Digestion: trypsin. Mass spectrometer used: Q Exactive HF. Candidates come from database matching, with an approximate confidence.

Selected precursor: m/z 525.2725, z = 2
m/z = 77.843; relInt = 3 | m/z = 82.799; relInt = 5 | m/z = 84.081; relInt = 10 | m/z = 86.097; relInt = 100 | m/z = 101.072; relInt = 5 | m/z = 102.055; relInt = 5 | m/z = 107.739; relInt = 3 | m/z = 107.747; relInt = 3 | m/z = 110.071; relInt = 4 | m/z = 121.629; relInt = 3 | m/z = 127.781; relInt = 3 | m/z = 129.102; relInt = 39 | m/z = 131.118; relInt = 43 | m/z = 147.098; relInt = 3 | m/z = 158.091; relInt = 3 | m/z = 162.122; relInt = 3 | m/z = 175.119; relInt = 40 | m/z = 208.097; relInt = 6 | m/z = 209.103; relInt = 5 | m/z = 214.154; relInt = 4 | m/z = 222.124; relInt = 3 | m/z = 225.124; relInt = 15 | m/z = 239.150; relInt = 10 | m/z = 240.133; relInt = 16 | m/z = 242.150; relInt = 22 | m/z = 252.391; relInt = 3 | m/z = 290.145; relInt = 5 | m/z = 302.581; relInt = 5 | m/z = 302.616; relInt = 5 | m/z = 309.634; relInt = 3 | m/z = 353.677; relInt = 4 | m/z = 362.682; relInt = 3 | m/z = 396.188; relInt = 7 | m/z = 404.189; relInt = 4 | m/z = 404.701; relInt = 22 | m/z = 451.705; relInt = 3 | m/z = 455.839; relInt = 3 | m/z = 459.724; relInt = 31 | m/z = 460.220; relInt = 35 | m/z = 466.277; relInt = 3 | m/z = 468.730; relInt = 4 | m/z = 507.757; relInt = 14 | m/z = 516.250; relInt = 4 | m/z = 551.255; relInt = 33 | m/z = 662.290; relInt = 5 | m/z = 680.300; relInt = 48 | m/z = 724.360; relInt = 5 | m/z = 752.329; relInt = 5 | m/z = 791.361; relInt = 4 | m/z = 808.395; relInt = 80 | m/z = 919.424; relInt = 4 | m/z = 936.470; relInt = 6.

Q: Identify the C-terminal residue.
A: Arginine [R].

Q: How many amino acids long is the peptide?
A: Residues: 8.

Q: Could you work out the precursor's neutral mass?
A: From (m/z − 1.00728) × 2 we get 1048.530 Da.

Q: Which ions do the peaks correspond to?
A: 175.119 y1; 290.145 y2; 404.189 y3; 551.255 y4; 680.300 y5; 808.395 y6; 404.701 y6^2; 468.730 y7^2; 242.150 b2; 158.091 y1-NH3; 662.290 y5-H2O; 791.361 y6-NH3; 396.188 y6-NH3^2; 919.424 y7-NH3; 459.724 y7-H2O^2; 460.220 y7-NH3^2; 225.124 b2-NH3; 214.154 a2; 84.081 Imm-K-NH3; 86.097 Imm-L/I; 101.072 Imm-Q; 102.055 Imm-E

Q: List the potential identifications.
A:
- IQKEFNDR	almost certain

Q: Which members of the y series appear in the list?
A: y1, y2, y3, y4, y5, y6 and y7.